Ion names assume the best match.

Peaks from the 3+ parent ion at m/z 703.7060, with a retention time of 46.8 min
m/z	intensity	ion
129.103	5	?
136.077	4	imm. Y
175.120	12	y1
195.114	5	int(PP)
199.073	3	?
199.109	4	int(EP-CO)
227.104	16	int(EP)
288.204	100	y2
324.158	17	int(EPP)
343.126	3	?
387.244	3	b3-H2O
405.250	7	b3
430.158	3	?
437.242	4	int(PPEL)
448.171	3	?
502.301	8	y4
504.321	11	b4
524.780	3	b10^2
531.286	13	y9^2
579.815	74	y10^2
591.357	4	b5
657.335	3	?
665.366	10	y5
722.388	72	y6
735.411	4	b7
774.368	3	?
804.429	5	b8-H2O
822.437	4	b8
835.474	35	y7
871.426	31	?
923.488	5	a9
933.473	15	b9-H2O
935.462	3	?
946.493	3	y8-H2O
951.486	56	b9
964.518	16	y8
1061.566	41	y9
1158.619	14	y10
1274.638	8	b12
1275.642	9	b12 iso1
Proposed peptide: KYIVSSGSEPPELGYVDIR - 99%
Modified residues: none | Intensity explained: 91% | Backbone bonds with an ion: 14 of 18 | Protein's organism: Homo sapiens | Measured neutral mass: 2108.096 Da | Residues whose order the peaks leave open: K1-I3, S6-G7, V16-D17

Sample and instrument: Species sampled: Homo sapiens. The protease used was trypsin. Fragmentation | HCD.